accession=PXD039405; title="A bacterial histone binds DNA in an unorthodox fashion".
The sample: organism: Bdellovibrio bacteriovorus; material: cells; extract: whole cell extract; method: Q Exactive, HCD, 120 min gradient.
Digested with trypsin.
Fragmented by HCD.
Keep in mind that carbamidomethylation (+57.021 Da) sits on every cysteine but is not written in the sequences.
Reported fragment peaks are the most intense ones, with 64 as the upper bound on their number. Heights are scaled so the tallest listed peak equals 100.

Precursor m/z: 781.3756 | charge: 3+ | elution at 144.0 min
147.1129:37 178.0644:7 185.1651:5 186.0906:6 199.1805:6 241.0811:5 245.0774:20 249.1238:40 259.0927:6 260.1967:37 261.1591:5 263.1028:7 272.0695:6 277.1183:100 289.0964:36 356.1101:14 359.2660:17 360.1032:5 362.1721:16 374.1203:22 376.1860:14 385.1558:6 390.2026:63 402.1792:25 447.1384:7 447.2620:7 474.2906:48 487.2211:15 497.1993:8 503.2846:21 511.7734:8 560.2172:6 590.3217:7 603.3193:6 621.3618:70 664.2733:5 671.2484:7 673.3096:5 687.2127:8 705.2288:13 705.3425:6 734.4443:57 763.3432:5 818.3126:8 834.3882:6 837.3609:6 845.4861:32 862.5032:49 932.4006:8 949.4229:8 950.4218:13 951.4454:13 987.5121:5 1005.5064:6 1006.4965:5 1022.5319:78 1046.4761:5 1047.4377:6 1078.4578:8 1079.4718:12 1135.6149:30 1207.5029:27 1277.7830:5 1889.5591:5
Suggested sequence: FELLSDEDEELCQLFDVIK
Reliability: 0.99
Also possible: n/a
PTMs: only the fixed ones
Formula: C104H160N22O37S
Monoisotopic mass: 2341.1035 Da
Precursor mass error: +0.6 ppm
Share of listed intensity explained: 82%
Bonds covered: 17 of 18
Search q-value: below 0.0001
Source protein: thioredoxin-dependent peroxiredoxin (B9G79_10015, A0A1Z3N8U6)
Residues: 90-108
Order not shown by the fragments: F1-E2
Assigned peaks: 147.1129 is y(1)+, 260.1967 is y(2)+, 359.2660 is y(3)+, 474.2906 is y(4)+, 621.3618 is y(5)+, 734.4443 is y(6)+, 862.5032 is y(7)+, 1022.5319 is y(8)+, 511.7734 is y(8)++, 1135.6149 is y(9)+, 277.1183 is b(2)+, 390.2026 is b(3)+, 503.2846 is b(4)+, 590.3217 is b(5)+, 705.3425 is b(6)+, 834.3882 is b(7)+, 949.4229 is b(8)+, 1078.4578 is b(9)+, 1207.5029 is b(10)+, 845.4861 is y(7)-NH3+, 1005.5064 is y(8)-NH3+, 249.1238 is a(2)+, 241.0811 is int EE-H2O, 245.0774 is int DE, 259.0927 is int EE, 261.1591 is int LF, 263.1028 is int FD, 289.0964 is int CQ, 356.1101 is int EDE-H2O, 360.1032 is int DED, 362.1721 is int FDV, 374.1203 is int EDE, 376.1860 is int LFD, 402.1792 is int LCQ, 447.1384 is int SDED